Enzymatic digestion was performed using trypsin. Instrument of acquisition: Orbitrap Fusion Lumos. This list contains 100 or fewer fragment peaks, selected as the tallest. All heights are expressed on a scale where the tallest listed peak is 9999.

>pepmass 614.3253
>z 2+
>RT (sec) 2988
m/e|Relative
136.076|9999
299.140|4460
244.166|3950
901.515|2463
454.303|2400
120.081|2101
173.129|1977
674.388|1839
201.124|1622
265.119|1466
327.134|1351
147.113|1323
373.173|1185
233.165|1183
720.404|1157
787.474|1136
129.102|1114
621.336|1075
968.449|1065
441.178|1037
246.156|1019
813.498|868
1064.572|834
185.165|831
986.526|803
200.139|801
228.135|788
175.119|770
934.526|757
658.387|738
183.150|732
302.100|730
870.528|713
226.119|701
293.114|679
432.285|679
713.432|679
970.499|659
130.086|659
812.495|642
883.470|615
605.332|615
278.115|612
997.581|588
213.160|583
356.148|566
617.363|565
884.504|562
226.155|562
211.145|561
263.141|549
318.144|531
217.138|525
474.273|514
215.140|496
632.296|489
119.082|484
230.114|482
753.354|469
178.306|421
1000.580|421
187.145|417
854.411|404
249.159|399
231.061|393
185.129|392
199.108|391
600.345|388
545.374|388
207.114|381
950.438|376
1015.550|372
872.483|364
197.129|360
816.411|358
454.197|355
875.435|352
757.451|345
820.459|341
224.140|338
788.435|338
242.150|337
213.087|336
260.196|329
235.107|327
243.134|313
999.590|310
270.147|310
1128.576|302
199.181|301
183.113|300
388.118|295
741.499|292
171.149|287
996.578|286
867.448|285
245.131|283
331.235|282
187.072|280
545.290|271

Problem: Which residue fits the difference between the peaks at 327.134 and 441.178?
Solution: The match is asparagine (N): gap 114.044, residue mass 114.043.

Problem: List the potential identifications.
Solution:
#1 YYNLGYPLPK	99%

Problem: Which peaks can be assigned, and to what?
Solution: y1-H2O 129.10, y1-NH3 130.09, immonium Y 136.08, y1 147.11, y2-H2O 226.16, y2 244.17, a2 299.14, internal GYP 318.14, b2 327.13, b3 441.18, y4 454.30, y5-NH3 600.35, y5 617.36, y6 674.39, y7 787.47, y8 901.52, y9 1064.57

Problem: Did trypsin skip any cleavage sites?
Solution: None present.

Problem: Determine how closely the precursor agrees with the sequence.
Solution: Calculated m/z: 614.3241; error: +2.0 ppm.